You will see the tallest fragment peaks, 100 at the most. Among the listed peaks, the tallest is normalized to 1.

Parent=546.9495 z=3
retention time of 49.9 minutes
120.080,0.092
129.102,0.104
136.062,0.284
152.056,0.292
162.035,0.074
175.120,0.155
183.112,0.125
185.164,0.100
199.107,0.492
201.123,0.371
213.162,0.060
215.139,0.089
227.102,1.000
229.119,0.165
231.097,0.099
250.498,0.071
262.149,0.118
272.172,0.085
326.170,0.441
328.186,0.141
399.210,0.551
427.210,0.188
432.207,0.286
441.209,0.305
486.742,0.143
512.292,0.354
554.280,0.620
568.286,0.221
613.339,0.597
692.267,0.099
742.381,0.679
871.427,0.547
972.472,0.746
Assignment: none found

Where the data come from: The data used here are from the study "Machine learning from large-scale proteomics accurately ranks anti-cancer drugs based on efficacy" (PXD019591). The sample is from Homo sapiens. Sample details: material: cancer cell line. The enzyme used for digestion was trypsin. Instrument of acquisition: Q Exactive Plus.